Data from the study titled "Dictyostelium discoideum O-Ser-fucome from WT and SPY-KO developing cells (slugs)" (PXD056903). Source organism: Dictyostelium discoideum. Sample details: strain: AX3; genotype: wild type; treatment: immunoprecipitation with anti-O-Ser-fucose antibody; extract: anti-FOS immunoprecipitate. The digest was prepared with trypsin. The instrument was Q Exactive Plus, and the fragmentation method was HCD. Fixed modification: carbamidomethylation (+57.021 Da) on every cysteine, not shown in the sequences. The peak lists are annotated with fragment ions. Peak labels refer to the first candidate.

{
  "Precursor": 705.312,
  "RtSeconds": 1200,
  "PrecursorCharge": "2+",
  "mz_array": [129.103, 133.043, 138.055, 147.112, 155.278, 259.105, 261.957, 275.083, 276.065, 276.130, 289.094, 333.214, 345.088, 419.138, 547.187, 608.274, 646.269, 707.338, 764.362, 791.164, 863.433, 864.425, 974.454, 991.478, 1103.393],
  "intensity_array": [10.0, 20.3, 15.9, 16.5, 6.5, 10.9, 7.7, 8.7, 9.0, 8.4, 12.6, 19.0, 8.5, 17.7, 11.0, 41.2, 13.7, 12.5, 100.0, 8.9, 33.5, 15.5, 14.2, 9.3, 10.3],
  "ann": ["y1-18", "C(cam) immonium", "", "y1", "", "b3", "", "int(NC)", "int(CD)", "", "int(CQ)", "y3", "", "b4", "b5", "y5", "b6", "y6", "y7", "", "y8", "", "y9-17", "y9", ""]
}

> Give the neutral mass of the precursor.
Subtract 1.00728 from the m/z and multiply the result by 2: 1408.609 Da.

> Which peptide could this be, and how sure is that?
- SGNCQVGVCDSVK	almost certain

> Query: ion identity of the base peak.
At m/z 764.362 the ion is y7, which denotes the last 7 residues (GVCDSVK), charge 1+.

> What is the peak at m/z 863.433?
You are looking at y8 at m/z 863.433, which corresponds to the last 8 residues (VGVCDSVK), charge 1+.

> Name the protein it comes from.
Protein psiI (psiI, Q54I92), residues 570 to 582.

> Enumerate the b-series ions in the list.
b3, b4, b5 and b6.